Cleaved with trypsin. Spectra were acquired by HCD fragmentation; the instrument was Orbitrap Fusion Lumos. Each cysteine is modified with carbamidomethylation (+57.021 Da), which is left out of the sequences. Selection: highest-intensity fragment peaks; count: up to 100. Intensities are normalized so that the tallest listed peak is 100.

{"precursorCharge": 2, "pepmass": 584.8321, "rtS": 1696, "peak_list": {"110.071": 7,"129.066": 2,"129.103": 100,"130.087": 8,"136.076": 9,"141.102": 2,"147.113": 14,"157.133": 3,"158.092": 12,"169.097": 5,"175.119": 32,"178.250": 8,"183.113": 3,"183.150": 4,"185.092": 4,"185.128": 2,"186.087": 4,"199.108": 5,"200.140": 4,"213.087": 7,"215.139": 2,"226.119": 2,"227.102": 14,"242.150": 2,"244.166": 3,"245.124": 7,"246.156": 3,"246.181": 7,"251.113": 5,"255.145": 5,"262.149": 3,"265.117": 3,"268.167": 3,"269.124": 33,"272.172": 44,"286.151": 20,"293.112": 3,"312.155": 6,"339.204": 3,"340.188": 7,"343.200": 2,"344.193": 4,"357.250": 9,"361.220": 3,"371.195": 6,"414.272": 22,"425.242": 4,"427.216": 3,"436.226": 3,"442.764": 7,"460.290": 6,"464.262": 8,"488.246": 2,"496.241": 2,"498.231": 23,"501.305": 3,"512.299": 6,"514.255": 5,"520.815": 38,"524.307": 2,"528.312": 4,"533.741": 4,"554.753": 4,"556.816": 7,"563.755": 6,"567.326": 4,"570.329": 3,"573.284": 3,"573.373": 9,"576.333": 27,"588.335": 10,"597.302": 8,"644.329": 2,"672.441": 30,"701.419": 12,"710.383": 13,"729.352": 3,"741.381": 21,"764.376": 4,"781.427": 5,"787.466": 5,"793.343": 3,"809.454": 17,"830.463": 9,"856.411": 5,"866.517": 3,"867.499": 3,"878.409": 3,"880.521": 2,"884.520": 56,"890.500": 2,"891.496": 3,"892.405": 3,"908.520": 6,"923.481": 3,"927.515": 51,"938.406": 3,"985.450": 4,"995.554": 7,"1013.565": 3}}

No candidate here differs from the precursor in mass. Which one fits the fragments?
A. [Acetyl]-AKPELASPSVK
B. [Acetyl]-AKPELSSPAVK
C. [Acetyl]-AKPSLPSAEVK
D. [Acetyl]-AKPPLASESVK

Answer: B ([Acetyl]-AKPELSSPAVK).

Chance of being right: 99%
What each peak is:
y1+	147.113
y2+	246.181
y4+	414.272
y5+	501.305
y6+	588.335
y7+	701.419
y8+	830.463
y9+	927.515
y9++	464.262
y10++	528.312
b2+	242.150
b3+	339.204
b9+	923.481
y1-H2O+	129.103
y1-NH3+	130.087
y6-H2O+	570.329
Looks chimeric with: ERPDVLVVSR (2+, m/z 585.34): y1+ 175.119, y2+ 262.149, b2+ 286.151, y3+ 361.220, y4+ 460.290, b4+ 498.231, y5+ 573.373, b5+ 597.302, y6+ 672.441, b6+ 710.383, y7+ 787.466, b7+ 809.454, y8+ 884.520, b8+ 908.520, b9+ 995.554